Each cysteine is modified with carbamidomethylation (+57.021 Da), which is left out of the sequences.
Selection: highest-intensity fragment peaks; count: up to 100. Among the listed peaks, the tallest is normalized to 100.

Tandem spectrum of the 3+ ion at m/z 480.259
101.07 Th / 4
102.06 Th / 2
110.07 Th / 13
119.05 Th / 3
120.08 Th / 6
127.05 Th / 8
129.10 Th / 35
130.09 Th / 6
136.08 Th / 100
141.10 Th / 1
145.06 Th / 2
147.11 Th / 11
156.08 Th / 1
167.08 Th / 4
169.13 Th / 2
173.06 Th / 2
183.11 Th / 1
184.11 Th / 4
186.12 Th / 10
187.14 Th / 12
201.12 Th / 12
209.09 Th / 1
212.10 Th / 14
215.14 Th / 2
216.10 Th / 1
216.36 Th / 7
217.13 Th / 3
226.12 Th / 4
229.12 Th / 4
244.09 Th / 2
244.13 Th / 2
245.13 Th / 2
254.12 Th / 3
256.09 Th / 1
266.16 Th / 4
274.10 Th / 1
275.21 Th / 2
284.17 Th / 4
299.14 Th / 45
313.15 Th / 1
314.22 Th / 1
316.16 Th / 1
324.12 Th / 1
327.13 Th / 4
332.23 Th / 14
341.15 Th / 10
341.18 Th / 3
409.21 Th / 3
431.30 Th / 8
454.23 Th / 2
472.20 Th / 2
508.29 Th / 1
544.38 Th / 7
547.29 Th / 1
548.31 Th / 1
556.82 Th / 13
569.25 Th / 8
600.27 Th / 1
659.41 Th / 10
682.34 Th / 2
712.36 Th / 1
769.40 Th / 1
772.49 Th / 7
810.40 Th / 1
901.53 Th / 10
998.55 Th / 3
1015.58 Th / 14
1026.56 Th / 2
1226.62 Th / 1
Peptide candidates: {"YYPNELDLVGKK": "99%"}
Chemical formula: C67H103N15O20
Monoisotopic mass: 1437.7504 Da
Intensity explained: 76%
Cleavages seen: 10 of 11
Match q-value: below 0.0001
From protein: Methionine--tRNA ligase (metG, A0AAX1K2M5)
Residues: 611-622
Fragment assignments:
mz,ion
102.06,imm. E
129.10,y1-H2O
130.09,y1-NH3
136.08,imm. Y
147.11,y1
184.11,int PN-CO
186.12,int GK
201.12,int LD-CO
212.10,int PN
216.10,int NE-CO
229.12,int LD
244.09,int NE
275.21,y2
299.14,a2
314.22,y3-H2O
327.13,b2
332.23,y3
341.15,int PNE
431.30,y4
454.23,int PNEL
472.20,int NELD
508.29,y9 2+
544.38,y5
556.82,y10 2+
569.25,int PNELD
659.41,y6
682.34,int PNELDL
772.49,y7
901.53,y8
998.55,y9-NH3
1015.58,y9

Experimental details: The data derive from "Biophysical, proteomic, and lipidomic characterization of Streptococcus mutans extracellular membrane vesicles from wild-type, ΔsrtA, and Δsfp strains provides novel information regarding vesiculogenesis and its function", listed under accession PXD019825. Sampled organism(s): Streptococcus mutans serotype C. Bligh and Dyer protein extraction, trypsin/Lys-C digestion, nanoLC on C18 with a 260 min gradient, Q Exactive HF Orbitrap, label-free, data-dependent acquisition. Sample details: material: cytoplasmic membrane; medium: Terleckyj defined medium; genotype: sfp deletion. The peptides come from proteins digested with trypsin. Mass spectrometer used: Q Exactive HF.